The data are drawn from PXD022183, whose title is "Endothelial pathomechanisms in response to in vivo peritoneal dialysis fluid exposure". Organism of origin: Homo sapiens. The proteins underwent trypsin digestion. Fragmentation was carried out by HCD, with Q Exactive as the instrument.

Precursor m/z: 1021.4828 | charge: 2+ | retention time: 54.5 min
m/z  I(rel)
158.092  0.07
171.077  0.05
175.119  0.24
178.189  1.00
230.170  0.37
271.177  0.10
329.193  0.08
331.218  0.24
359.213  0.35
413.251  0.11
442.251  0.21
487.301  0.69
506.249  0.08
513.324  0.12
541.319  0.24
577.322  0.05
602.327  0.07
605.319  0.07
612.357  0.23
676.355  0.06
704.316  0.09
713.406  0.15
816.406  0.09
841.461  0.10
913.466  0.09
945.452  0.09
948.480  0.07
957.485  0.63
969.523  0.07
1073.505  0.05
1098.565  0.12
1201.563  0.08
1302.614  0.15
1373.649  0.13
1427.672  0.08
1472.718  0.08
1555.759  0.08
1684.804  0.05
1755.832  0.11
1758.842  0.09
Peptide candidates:
1. [TMT6plex]-EM[Oxidation]VATQQEM[Oxidation]MDAQLR - tentative, 60%
2. [TMT6plex]-EM[Oxidation]VATQQEMM[Oxidation]DAQLR - speculative, 35%
The site of the modification is ambiguous.
Precursor neutral mass: 2040.951 Da
Peak assignments, assuming the first:
m/z 158.092: y1-17
m/z 175.119: y1
m/z 230.170: tag ion
m/z 271.177: y2-17
m/z 331.218: a1
m/z 359.213: b1
m/z 442.251: b2-64
m/z 487.301: y4
m/z 506.249: b2
m/z 541.319: b3-64
m/z 577.322: a3
m/z 602.327: y5
m/z 605.319: b3
m/z 612.357: b4-64
m/z 676.355: b4
m/z 713.406: b5-64
m/z 816.406: y7-64
m/z 841.461: b6-64
m/z 945.452: y8-64
m/z 969.523: b7-64
m/z 1073.505: y9-64
m/z 1098.565: b8-64
m/z 1201.563: y10-64
m/z 1302.614: y11-64
m/z 1373.649: y12-64
m/z 1472.718: y13-64